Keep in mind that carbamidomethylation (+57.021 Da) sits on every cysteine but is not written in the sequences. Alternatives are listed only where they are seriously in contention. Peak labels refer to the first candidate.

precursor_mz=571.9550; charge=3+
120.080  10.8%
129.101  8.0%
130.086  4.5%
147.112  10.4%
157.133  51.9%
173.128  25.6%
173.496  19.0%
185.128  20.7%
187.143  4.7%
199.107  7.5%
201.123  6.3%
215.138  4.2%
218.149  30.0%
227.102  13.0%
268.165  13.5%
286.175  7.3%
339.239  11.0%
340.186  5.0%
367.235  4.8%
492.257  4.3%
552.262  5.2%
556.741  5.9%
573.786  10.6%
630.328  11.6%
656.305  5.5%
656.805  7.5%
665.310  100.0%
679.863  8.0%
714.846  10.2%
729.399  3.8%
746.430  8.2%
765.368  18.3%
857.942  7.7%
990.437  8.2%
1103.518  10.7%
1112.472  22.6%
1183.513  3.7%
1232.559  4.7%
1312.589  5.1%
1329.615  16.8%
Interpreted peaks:
ion	m/z
y1	147.112
y2	218.149
y8	990.437
y9	1103.518
y9++	552.262
y10	1232.559
y11	1329.615
y11++	665.310
y12++	714.846
y13++	765.368
b2	185.128
b3	286.175
y1-H2O	129.101
y1-NH3	130.086
y2-NH3	201.123
y11-NH3	1312.589
y11-H2O++	656.305
y11-NH3++	656.805
b3-H2O	268.165
b4-H2O	367.235
a2	157.133
internal LT-CO	187.143
internal PE-CO	199.107
internal LT	215.138
internal PE	227.102
internal PEL	340.186
immonium F	120.080
ID: ALTVPELTQQMFDAK with a sodium ion in place of a proton (+21.982 Da); the site is not settled
Est. probability: 0.90

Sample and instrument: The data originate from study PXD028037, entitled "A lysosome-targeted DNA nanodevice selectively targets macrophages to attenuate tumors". The biological source of the sample is Mus musculus. Proteins were subjected to digestion with trypsin. Instrument = Orbitrap Fusion Lumos; fragmentation = HCD.